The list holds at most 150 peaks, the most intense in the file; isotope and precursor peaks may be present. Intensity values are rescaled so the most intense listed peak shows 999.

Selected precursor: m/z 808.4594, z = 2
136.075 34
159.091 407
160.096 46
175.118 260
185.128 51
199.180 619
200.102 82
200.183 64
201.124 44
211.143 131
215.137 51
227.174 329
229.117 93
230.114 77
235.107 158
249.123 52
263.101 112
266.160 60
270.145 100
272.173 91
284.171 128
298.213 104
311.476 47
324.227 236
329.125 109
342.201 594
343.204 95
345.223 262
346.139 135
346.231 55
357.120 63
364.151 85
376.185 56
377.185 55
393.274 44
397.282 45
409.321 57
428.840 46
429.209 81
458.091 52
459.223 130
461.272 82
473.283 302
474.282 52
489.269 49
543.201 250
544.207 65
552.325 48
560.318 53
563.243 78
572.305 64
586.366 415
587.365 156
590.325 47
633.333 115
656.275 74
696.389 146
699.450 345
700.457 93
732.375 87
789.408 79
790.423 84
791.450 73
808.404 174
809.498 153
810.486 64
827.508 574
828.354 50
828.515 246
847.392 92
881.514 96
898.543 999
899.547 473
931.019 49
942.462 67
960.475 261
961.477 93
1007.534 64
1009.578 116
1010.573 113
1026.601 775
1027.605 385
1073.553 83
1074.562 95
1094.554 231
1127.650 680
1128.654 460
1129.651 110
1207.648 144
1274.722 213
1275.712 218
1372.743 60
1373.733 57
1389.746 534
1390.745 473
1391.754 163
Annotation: 898.543 (y8+); 1026.601 (y9+); 1127.650 (y10+); 199.180 (a2+); 342.201 (b3+); 827.508 (y7+); 1389.746 (y12+); 899.547 (y8+ iso1); 1390.745 (y12+ iso1); 1128.654 (y10+ iso1); 586.366 (y5+); 1027.605 (y9+ iso1); 699.450 (y6+); 227.174 (b2+); 473.283 (y4+); 345.223 (y3+); 175.118 (y1+); 828.515 (y7+ iso1); 1274.722 (y11+); 1391.754 (y12+ iso2); 235.107 (internal-DF-CO); 587.365 (y5+ iso1); 346.139 (internal-DFT-H2O); 1009.578 (y9-NH3+); 263.101 (internal-DF); 1129.651 (y10+ iso2); 881.514 (y8-NH3+); 343.204 (b3+ iso1); 229.117 (internal-LD); 700.457 (y6+ iso1); 364.151 (internal-DFT); 461.272 (a4+); 200.102 (internal-QA); 429.209 (internal-TQAQ); 789.408 (b7+); 230.114 (internal-TQ); 200.183 (a2+ iso1); 572.305 (b5-H2O+); 810.486 (y7-NH3+); 376.185 (internal-LDF); 249.123 (internal-FT); 474.282 (y4+ iso1); 489.269 (b4+); 201.124 (internal-LD-CO)
Candidate sequences:
1. LLDFTQAQILQGLR [99%]
PTMs: none | Formula: C73H122N20O21 | Calculated monoisotopic mass: 1614.9093 Da | Explained intensity: 68% | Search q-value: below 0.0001 | Protein's organism: Homo sapiens | Neutral mass: 1614.904 Da | Order taken from the database: G12-L13

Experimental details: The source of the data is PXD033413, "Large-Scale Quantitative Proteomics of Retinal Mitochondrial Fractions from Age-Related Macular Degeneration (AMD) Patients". The sample analysed here came from Homo sapiens. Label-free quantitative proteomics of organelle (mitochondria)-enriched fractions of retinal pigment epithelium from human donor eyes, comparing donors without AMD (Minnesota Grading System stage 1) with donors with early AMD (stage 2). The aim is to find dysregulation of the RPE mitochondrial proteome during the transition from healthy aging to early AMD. The sample was digested using trypsin. The experiment used Orbitrap Fusion Lumos as its mass spectrometer.